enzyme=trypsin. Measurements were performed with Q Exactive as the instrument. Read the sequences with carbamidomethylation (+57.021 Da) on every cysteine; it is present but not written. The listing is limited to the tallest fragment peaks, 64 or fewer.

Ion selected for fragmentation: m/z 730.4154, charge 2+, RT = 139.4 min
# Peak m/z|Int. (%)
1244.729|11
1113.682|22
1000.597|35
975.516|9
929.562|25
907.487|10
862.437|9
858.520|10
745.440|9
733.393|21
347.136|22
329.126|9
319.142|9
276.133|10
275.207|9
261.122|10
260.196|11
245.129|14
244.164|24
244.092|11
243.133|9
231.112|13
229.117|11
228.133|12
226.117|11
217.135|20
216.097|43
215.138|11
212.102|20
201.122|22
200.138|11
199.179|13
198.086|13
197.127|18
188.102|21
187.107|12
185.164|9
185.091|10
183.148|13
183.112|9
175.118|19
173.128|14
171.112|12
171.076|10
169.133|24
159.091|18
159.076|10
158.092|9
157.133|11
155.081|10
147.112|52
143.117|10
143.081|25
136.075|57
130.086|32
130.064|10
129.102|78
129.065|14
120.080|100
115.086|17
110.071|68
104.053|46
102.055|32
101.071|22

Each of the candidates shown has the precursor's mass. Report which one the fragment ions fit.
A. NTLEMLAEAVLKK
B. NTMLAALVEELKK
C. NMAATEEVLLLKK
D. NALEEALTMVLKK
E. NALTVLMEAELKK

NTMLAALVEELKK, choice B. b and y ions matched to peaks: 4 for A, 10 for B, 2 for C, 2 for D and 2 for E.

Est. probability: 99%
Peaks accounted for: {"129.102": "y1-H2O", "147.112": "y1", "104.053": "Imm-M", "216.097": "b2", "1000.597": "y9", "130.086": "y1-NH3", "102.055": "Imm-E", "929.562": "y8", "1113.682": "y10", "347.136": "b3", "188.102": "a2", "198.086": "b2-H2O", "1244.729": "y11", "858.520": "y7", "745.440": "y6", "319.142": "a3", "329.126": "b3-H2O", "275.207": "y2"}